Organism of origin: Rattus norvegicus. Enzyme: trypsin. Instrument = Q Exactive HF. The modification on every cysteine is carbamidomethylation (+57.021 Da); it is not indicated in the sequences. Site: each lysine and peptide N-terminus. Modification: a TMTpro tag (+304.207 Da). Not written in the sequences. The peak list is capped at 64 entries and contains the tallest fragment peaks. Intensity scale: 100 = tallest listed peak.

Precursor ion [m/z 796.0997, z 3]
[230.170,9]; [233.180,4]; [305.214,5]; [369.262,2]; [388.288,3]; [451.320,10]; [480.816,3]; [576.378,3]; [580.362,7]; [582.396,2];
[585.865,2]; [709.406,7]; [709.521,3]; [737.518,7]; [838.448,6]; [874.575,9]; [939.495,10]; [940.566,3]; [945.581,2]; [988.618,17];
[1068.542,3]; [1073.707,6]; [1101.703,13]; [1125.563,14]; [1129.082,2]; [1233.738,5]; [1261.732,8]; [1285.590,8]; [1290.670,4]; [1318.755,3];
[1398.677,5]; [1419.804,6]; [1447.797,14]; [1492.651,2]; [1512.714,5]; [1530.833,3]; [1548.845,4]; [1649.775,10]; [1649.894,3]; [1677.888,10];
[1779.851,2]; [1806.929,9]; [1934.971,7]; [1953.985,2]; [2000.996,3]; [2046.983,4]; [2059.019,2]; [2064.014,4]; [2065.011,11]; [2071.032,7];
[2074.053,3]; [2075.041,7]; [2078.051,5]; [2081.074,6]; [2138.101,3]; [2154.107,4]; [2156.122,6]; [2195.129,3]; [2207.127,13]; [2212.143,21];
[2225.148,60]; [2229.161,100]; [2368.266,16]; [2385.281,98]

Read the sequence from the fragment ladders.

Precursor neutral mass is 2385.277 Da (m/z 796.0997, charge state 3+).

In the y series, reading runs from the C-terminus and begins at water plus a proton (19.018):
y1 451.320: +432.302 = K(+304.21)
y2 580.362: +129.042 = E
y3 709.406: +129.044 = E
y4 838.448: +129.042 = E
y5 939.495: +101.047 = T
y6 1068.542: +129.047 = E
y7 1125.563: +57.021 = G
y8 1285.590: +160.027 = C(+57.02)
y9 1398.677: +113.087 = L/I
y10 1512.714: +114.037 = N
y11 1649.775: +137.061 = H
Whole peptide (MH+) minus the last y ion: 736.51 = K(+304.21) with the terminal +304.21

b ladder as read from the N-terminus, with a proton (1.007) as the base:
b1 737.518: +736.511 = K(+304.21) with the terminal +304.21
b2 874.575: +137.057 = H
b3 988.618: +114.043 = N
b4 1101.703: +113.085 = L/I
b5 1261.732: +160.029 = C(+57.02)
b6 1318.755: +57.023 = G
b7 1447.797: +129.042 = E
b8 1548.845: +101.048 = T
b9 1677.888: +129.043 = E
b10 1806.929: +129.041 = E
(MH+ - H2O) less the final b ion: 561.34 = a gap (could be E + K(+304.21), in either order)

It matches KHNLCGETEEEK, which is 2385.278 Da by calculation. The mass differences alone cannot distinguish L from I.

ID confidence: 99%
Marked peaks: y(1)+ 451.320 | y(2)+ 580.362 | y(3)+ 709.406 | y(4)+ 838.448 | y(5)+ 939.495 | y(6)+ 1068.542 | y(7)+ 1125.563 | y(8)+ 1285.590 | y(9)+ 1398.677 | y(10)+ 1512.714 | y(11)+ 1649.775 | b(1)+ 737.518 | b(1)++ 369.262 | b(2)+ 874.575 | b(3)+ 988.618 | b(4)+ 1101.703 | b(5)+ 1261.732 | b(6)+ 1318.755 | b(7)+ 1447.797 | b(8)+ 1548.845 | b(9)+ 1677.888 | b(10)+ 1806.929 | b(8)-H2O+ 1530.833 | a(1)+ 709.521 | a(4)+ 1073.707 | a(5)+ 1233.738 | a(7)+ 1419.804 | a(9)+ 1649.894 | whole tag 305.214